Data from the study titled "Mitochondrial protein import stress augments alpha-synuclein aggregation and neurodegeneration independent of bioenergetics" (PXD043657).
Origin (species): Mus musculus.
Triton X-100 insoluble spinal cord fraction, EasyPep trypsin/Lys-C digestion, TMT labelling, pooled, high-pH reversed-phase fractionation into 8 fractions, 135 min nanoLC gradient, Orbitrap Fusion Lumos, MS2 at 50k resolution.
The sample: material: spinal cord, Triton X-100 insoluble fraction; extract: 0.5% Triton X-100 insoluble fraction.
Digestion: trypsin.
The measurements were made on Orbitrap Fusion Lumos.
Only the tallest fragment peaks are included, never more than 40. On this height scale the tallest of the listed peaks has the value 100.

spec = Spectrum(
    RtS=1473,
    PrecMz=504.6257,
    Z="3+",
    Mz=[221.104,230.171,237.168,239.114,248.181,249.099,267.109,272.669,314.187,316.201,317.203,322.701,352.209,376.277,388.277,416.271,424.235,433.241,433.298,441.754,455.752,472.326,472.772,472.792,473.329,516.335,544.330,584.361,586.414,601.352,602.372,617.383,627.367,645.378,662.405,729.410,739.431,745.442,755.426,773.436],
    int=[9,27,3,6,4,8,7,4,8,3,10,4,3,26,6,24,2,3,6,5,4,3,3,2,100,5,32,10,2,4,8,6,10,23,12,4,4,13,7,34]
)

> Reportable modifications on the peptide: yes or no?
Yes. Modification entry: a TMT 6/10/11-plex tag on the N-terminus and a TMT 6/10/11-plex tag on K9.

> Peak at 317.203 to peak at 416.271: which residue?
A difference of 99.068 is observed; it matches valine (V), residue mass 99.068.

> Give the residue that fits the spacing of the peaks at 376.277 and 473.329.
The difference is 97.052, which corresponds to proline (P), residue mass 97.053.

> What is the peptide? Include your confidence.
[TMT6plex]-SVQTQHEPK[TMT6plex]
Probability correct: 99%

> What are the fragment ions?
230.171 [tag ion]; 237.168 [y(2)++]; 239.114 [internal HE-CO]; 249.099 [internal HE-H2O]; 267.109 [internal HE]; 317.203 [b(1)+]; 376.277 [y(1)+]; 388.277 [a(2)+]; 416.271 [b(2)+]; 455.752 [b(6)++]; 473.329 [y(2)+]; 516.335 [a(3)+]; 544.330 [b(3)+]; 584.361 [y(3)-H2O+]; 602.372 [y(3)+]; 617.383 [a(4)+]; 627.367 [b(4)-H2O+]; 645.378 [b(4)+]; 739.431 [y(4)+]; 745.442 [a(5)+]; 755.426 [b(5)-H2O+]; 773.436 [b(5)+]

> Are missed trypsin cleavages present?
It has none.

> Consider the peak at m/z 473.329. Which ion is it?
The signal at m/z 473.329 corresponds to y(2)+, namely the last 2 residues (PK), charge 1+.

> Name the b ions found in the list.
b1, b2, b3, b4, b5 and b6.

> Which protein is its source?
Limbic system-associated membrane protein (Lsamp, Q8BLK3), residues 112 to 120.